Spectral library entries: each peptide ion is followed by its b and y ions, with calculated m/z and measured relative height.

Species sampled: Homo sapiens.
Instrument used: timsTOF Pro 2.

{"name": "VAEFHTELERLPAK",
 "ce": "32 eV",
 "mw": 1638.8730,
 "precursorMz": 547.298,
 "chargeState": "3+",
 "data": [[218.150, 29, "y2"], [300.155, 37, "b3"], [315.203, 63, "y3"], [428.287, 12, "y4"], [447.224, 35, "b4"], [528.806, 38, "y9^2+"], [584.388, 29, "y5"], [597.336, 64, "y10^2+"], [663.346, 36, "b11^2+"], [670.870, 30, "y11^2+"], [711.872, 39, "b12^2+"], [713.430, 27, "y6"], [735.391, 72, "y12^2+"], [747.391, 25, "b13^2+"], [770.910, 100, "y13^2+"], [814.373, 29, "b7"], [826.515, 42, "y7"], [955.557, 9, "y8"], [1056.605, 37, "y9"], [1193.664, 19, "y10"], [1325.685, 21, "b11"], [1340.732, 19, "y11"]]}

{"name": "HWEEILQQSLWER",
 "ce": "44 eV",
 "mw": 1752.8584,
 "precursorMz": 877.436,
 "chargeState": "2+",
 "data": [[324.146, 100, "b2"], [453.188, 28, "b3"], [490.241, 68, "y3"], [582.231, 34, "b4"], [603.325, 26, "y4"], [690.357, 41, "y5"], [695.315, 45, "b5"], [808.399, 34, "b6"], [818.416, 73, "y6"], [936.457, 31, "b7"], [946.474, 51, "y7"], [1059.558, 66, "y8"], [1064.516, 84, "b8"], [1172.642, 23, "y9"], [1301.685, 19, "y10"], [1430.727, 34, "y11"], [1616.807, 15, "y12"]]}

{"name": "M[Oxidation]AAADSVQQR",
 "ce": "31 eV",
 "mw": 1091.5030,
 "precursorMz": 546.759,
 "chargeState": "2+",
 "data": [[219.080, 63, "b2"], [290.117, 9, "b3"], [732.363, 9, "y6"], [803.401, 55, "y7"], [874.438, 64, "y8"], [945.475, 100, "y9"]]}

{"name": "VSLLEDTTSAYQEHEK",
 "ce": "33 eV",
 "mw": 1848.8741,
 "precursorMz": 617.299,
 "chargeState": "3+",
 "data": [[654.789, 100, "y11^2+"], [670.315, 35, "y5"], [719.310, 51, "y12^2+"], [775.852, 82, "y13^2+"], [832.394, 84, "y14^2+"], [833.379, 66, "y6"], [859.441, 22, "b8"], [875.910, 70, "y15^2+"], [904.416, 80, "y7"], [991.448, 74, "y8"], [1092.496, 69, "y9"], [1193.543, 61, "y10"], [1308.570, 42, "y11"], [1437.613, 58, "y12"]]}

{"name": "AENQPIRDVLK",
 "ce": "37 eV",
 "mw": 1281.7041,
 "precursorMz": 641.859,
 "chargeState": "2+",
 "data": [[260.197, 53, "y2"], [359.265, 60, "y3"], [443.188, 48, "b4"], [630.393, 12, "y5"], [653.325, 43, "b6"], [743.477, 26, "y6"], [809.426, 13, "b7"], [840.530, 100, "y7"], [924.453, 42, "b8"], [968.589, 15, "y8"], [1023.522, 48, "b9"], [1082.632, 31, "y9"], [1136.606, 71, "b10"], [1211.674, 33, "y10"]]}

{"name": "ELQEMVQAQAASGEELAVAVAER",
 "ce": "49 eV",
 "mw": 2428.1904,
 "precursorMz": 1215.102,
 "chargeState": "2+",
 "data": [[375.199, 62, "y3"], [474.267, 53, "y4"], [500.235, 34, "b4"], [545.304, 46, "y5"], [631.276, 52, "b5"], [644.373, 66, "y6"], [715.410, 88, "y7"], [730.344, 59, "b6"], [828.494, 26, "y8"], [858.403, 100, "b7"], [929.440, 46, "b8"], [957.536, 47, "y9"], [1057.498, 55, "b9"], [1128.535, 69, "b10"], [1143.600, 49, "y11"], [1199.573, 34, "b11"], [1230.632, 31, "y12"], [1286.604, 41, "b12"], [1301.670, 42, "y13"], [1372.707, 8, "y14"], [1500.765, 29, "y15"], [1601.711, 40, "b15"]]}

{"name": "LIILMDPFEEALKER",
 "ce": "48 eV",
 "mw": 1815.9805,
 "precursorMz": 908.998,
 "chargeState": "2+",
 "data": [[227.175, 61, "b2"], [304.162, 100, "y2"], [340.259, 82, "b3"], [432.257, 31, "y3"], [453.344, 74, "b4"], [545.341, 54, "y4"], [584.384, 47, "b5"], [616.378, 69, "y5"], [699.411, 32, "b6"], [745.420, 28, "y6"], [874.463, 59, "y7"], [943.532, 24, "b8"], [1021.531, 34, "y8"], [1072.575, 26, "b9"], [1118.584, 52, "y9"], [1233.611, 90, "y10"], [1364.651, 52, "y11"], [1477.736, 49, "y12"], [1590.820, 29, "y13"]]}

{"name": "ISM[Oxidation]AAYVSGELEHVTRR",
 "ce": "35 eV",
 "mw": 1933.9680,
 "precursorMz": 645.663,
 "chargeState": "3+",
 "data": [[432.268, 42, "y3"], [592.313, 53, "y10^2+"], [641.847, 50, "y11^2+"], [653.296, 32, "b6"], [668.395, 5, "y5"], [723.378, 39, "y12^2+"], [758.897, 39, "y13^2+"], [794.416, 100, "y14^2+"], [867.933, 58, "y15^2+"], [911.449, 56, "y16^2+"], [1183.618, 17, "y10"]]}

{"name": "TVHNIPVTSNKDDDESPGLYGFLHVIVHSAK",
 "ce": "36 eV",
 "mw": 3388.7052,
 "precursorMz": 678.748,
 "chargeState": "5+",
 "data": [[305.182, 97, "y3"], [331.685, 92, "b6^2+"], [338.182, 65, "b3"], [381.219, 84, "b7^2+"], [452.225, 51, "b4"], [541.309, 48, "y5"], [565.309, 67, "b5"], [604.351, 60, "y11^2+"], [654.393, 47, "y6"], [662.362, 58, "b6"], [685.883, 75, "y12^2+"], [742.425, 53, "y13^2+"], [753.462, 63, "y7"], [770.935, 72, "y14^2+"], [819.462, 69, "y15^2+"], [833.389, 81, "b15^2+"], [862.478, 36, "b8"], [876.905, 16, "b16^2+"], [890.521, 53, "y8"], [949.510, 53, "b9"], [953.943, 100, "b18^2+"], [1003.605, 42, "y9"], [1010.485, 81, "b19^2+"], [1194.061, 62, "b22^2+"]]}

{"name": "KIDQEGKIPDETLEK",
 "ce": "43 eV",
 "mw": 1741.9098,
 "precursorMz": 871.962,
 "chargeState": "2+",
 "data": [[276.155, 57, "y2"], [357.213, 100, "b3"], [614.314, 25, "b5"], [619.330, 56, "y5"], [799.431, 32, "b7"], [831.409, 43, "y7"], [912.515, 27, "b8"], [944.494, 29, "y8"], [1009.568, 30, "b9"], [1072.589, 41, "y9"], [1124.595, 33, "b10"], [1129.610, 29, "y10"], [1258.652, 30, "y11"], [1467.769, 58, "b13"]]}

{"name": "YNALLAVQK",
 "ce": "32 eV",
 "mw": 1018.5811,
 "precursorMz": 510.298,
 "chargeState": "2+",
 "data": [[275.171, 31, "y2"], [278.114, 42, "b2"], [349.151, 31, "b3"], [374.240, 12, "y3"], [445.277, 21, "y4"], [462.235, 17, "b4"], [558.361, 47, "y5"], [575.319, 17, "b5"], [646.356, 19, "b6"], [671.445, 43, "y6"], [742.482, 100, "y7"], [856.525, 39, "y8"]]}

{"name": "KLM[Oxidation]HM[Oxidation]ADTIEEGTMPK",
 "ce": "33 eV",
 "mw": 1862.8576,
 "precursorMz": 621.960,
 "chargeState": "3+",
 "data": [[244.166, 15, "y2"], [372.680, 70, "b6^2+"], [389.222, 42, "b3"], [430.194, 100, "b7^2+"], [480.717, 83, "b8^2+"], [526.281, 37, "b4"], [533.275, 44, "y5"], [537.260, 45, "b9^2+"], [601.781, 37, "b10^2+"], [662.318, 14, "y6"], [666.302, 56, "b11^2+"], [673.316, 49, "b5"], [694.813, 34, "b12^2+"], [738.329, 31, "y13^2+"], [744.353, 43, "b6"], [745.337, 46, "b13^2+"], [791.360, 68, "y7"], [859.380, 32, "b7"], [859.383, 30, "b15^2+"], [904.444, 36, "y8"], [960.428, 12, "b8"], [1005.492, 48, "y9"], [1120.519, 30, "y10"], [1388.618, 12, "b12"]]}